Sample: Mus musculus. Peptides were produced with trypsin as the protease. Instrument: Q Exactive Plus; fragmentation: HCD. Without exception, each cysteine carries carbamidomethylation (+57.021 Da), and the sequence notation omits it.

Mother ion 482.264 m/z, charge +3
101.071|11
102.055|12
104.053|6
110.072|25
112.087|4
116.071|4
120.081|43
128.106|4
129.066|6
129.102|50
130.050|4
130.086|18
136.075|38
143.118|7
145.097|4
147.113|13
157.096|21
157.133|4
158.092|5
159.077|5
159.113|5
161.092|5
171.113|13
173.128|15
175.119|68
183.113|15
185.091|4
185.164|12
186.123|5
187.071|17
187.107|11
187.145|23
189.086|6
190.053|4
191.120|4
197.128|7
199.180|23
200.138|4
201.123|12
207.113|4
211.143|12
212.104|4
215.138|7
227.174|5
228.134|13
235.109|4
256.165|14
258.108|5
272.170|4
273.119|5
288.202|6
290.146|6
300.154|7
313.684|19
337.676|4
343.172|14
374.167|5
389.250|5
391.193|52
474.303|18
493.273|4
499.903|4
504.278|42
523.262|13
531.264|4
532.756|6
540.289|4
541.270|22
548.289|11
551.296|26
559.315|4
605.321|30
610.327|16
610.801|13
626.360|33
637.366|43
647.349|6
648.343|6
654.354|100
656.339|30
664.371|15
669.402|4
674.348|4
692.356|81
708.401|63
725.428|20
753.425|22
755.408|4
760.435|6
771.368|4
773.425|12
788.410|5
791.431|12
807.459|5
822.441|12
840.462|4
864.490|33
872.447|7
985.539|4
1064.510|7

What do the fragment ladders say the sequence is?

With m/z 482.264 and charge 3+, the precursor has a neutral mass of 1443.770 Da.

y series, reading in from the C-terminus, initial value water plus a proton (19.018):
y1 175.119: +156.101 = R
y2 290.146: +115.027 = D
y3 391.193: +101.047 = T
y4 504.278: +113.085 = L/I
y5 605.321: +101.043 = T
y6 692.356: +87.035 = S
y7 791.431: +99.075 = V
From the last y ion up to MH+: 653.35 = a gap that this step does not resolve

From the N-terminus, the b series, with one proton (1.007) as its origin:
b(n) 187.071: +186.064 = a gap, perhaps W, or A + D, or E + G
b(n) 343.172: +156.101 = R
b(n) 541.270: +198.098 = a gap, perhaps P + T
b(n) 654.354: +113.084 = L/I
b(n) 753.425: +99.071 = V
b(n) 840.462: +87.037 = S

Together the steps give [186.064]R[198.098]LVSTLTDR, with each open stretch written as its mass. Each L may be isoleucine.

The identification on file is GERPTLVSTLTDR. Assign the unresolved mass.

186.064 = GE (calculated 186.064)
198.098 = PT (calculated 198.100)
Calculated mass 1443.768 Da; observed 1443.770 Da.

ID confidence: 99%
Identified fragments: [(654.354, "b6"), (692.356, "y6"), (175.119, "y1"), (391.193, "y3"), (504.278, "y4"), (626.360, "a6"), (605.321, "y5"), (753.425, "b7"), (541.270, "b5"), (725.428, "a7"), (187.071, "b2"), (343.172, "b3"), (523.262, "b5-18"), (791.431, "y7"), (102.055, "imm(E)"), (822.441, "b8-18"), (290.146, "y2"), (158.092, "y1-17"), (374.167, "y3-17"), (159.077, "a2"), (273.119, "y2-17"), (337.676, "y6-18^2+"), (212.104, "b4-17^2+"), (674.348, "y6-18"), (112.087, "imm(R-17)"), (840.462, "b8")]